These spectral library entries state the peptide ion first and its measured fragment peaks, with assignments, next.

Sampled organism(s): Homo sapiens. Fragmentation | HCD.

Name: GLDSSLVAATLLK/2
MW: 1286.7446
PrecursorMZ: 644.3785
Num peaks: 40
110.071 12
120.081 42
129.102 16 y1-H2O
130.086 6 y1-NH3
136.076 31
143.107 5
143.118 100 a2
143.128 5
147.112 17 y1
171.112 42 b2
173.128 25
175.119 7
203.066 15 internal DS
223.108 12
260.196 17 y2
269.160 13
286.140 27 b3
301.119 18
355.160 7 b4-H2O
357.213 6 internal AATL
373.172 7 b4
373.279 11 y3
440.256 12
442.192 13 b5-H2O
474.326 22 y4
510.252 5
537.318 43
545.363 29 y5
616.401 83 y6
628.266 5
629.307 7
646.393 11
685.289 14
715.470 90 y7
828.549 52 y8
831.401 5
867.343 13
915.585 37 y9
1002.613 38 y10
1117.642 50 y11
Est. probability: 0.99

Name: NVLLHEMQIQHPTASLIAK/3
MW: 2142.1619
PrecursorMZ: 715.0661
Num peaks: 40
110.072 56 imm. H
129.103 34 y1-H2O
130.087 17 y1-NH3
136.076 15
147.113 25 y1
186.124 67 a2
200.140 11 y2-H2O
201.124 11 y2-NH3
214.119 79 b2
218.151 39 y2
251.152 12 internal LH
309.078 14
327.204 61 b3
469.275 12 y9++
568.638 28
644.025 13 y17+++
644.363 25 y17+++ isotope
655.333 17
703.426 13 y7
706.385 12 b6
709.388 12 precursor-NH3+++
744.378 13
767.355 13
783.922 14 y14++
784.425 19 y14++ isotope
793.424 11
800.492 100 y8
841.431 19 b15-H2O++
850.431 11 b15++
852.450 61 y15++
897.967 14 b16-H2O++
898.476 20 b16-NH3++
908.991 36 y16++
937.556 27 y9
964.012 12
965.522 34 y17++
966.048 23
979.476 11
1078.578 19 b9
1206.631 19 b10
Est. probability: 0.99

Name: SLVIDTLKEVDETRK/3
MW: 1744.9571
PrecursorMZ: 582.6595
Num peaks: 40
128.107 3
129.102 5 y1-H2O
173.129 100 a2
185.165 11 internal LV-CO
201.123 60 b2
213.160 5 internal LV
255.171 9
261.091 5
282.145 5
300.192 21 b3
312.155 3 internal IDT-H2O
315.040 6
330.164 3 internal IDT
337.187 6
362.204 6
404.262 8 y3
493.250 12
515.954 5 y13+++
533.304 14 y4
542.229 3
564.289 9
609.839 7 y10++
624.284 11
648.332 8 y5
667.352 22 y11++
677.374 8
700.381 2
709.380 3
714.883 3 y12-H2O++
715.386 3 y12-NH3++
723.894 39 y12++
747.399 5 y6
753.327 10
764.419 5 y13-H2O++
773.428 58 y13++
876.444 9 y7
884.370 3
914.480 3
1004.532 4 y8
1013.543 4
Est. probability: 0.99

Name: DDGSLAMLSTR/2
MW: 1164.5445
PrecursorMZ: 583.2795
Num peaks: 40
120.081 12
129.102 6
136.076 4
173.129 8 internal SL-CO
175.119 14 y1
185.056 17
201.123 4 internal SL
203.066 11 a2
231.061 34 b2
240.134 4
242.077 4
259.141 3 y2-NH3
260.088 4 a3
270.071 4 b3-H2O
276.165 6 y2
284.009 4
288.082 16 b3
311.098 5
315.039 4
329.109 6
330.093 4
339.093 13
343.071 9
346.172 5 y3-NH3
357.104 24 b4-H2O
363.198 21 y3
375.114 13 b4
442.192 4
452.177 3
470.189 5 b5-H2O
476.282 32 y4
488.318 5
506.136 5
521.081 5
587.385 3
607.322 56 y5
678.359 100 y6
791.443 45 y7
878.473 11 y8
935.496 21 y9
Est. probability: 0.99